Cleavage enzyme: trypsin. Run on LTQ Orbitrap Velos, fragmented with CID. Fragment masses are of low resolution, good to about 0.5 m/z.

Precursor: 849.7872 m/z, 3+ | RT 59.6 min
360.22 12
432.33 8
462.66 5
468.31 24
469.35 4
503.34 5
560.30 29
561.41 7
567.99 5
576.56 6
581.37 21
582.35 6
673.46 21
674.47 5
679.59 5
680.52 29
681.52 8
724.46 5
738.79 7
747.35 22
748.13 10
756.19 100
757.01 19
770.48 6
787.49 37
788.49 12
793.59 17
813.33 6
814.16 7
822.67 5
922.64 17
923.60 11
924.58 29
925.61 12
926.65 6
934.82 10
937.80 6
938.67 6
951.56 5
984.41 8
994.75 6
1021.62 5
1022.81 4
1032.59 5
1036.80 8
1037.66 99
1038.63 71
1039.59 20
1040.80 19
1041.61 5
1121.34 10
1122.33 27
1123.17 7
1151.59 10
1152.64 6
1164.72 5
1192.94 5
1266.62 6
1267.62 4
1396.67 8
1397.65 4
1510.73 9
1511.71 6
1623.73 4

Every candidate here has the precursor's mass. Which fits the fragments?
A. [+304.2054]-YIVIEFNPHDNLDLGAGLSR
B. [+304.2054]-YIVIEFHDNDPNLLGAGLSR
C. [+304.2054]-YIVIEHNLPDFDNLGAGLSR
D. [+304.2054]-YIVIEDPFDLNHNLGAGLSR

The answer is D.

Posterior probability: 99%
Annotated peaks: 432.33 [y4+]; 503.34 [y5+ +A]; 560.30 [y6+ +G]; 673.46 [y7+ +L]; 787.49 [y8+ +N]; 924.58 [y9+ +H]; 1151.59 [y11+ +LN]; 576.56 [y11++]; 1266.62 [y12+ +D]; 1510.73 [y14+ +PF]; 756.19 [y14++]; 813.33 [y15++ +D]; 934.82 [y17++ +IE]; 468.31 [b1+ +[+304.2054]-Y]; 581.37 [b2+ +I]; 680.52 [b3+ +V]; 793.59 [b4+ +I]; 922.64 [b5+ +E]; 1037.66 [b6+ +D]; 994.75 [b14++]; 770.48 [y8-NH3+]; 1021.62 [y10-NH3+]; 469.35 [b1+ iso1]; 561.41 [y6+ iso1]; 582.35 [b2+ iso1]; 674.47 [y7+ iso1]; 681.52 [b3+ iso1]; 788.49 [y8+ iso1]; 923.60 [b5+ iso1]; 925.61 [y9+ iso1]; 1152.64 [y11+ iso1]; 1267.62 [y12+ iso1]; 1511.71 [y14+ iso1]